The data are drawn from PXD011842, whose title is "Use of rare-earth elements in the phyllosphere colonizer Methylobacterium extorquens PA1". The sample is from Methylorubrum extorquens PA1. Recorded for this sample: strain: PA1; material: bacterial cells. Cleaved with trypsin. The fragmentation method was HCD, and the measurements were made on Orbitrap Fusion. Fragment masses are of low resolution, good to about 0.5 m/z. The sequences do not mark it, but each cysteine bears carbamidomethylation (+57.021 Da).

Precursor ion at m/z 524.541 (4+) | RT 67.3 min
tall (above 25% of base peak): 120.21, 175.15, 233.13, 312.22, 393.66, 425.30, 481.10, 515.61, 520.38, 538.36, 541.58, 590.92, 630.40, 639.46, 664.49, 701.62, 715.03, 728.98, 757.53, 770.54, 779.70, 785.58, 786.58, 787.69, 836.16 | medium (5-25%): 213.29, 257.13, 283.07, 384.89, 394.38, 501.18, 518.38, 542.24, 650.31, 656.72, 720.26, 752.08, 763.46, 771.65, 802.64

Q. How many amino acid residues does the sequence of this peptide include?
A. A total of 17 residues.

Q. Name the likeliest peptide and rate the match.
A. RLPNLSERDVFETLLHR [99%]

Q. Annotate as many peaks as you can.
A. 175.15 (y1), 312.22 (y2), 425.30 (y3), 213.29 (y3++), 538.36 (y4), 639.46 (y5), 384.89 (y6++), 541.58 (b9++), 590.92 (b10++), 394.38 (b10+++), 664.49 (b11++), 728.98 (b12++), 779.70 (b13++), 836.16 (b14++), 770.54 (b13-H2O++), 120.21 (F immonium)

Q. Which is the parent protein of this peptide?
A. PTS IIA-like nitrogen regulatory protein PtsN (ptsN, A0A1P8QU14), residues 35 to 51; it is shared, with other genes numbering 1.

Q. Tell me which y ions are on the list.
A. y1, y2, y3, y4, y5 and y6.

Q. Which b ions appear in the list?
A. b9, b10, b11, b12, b13 and b14.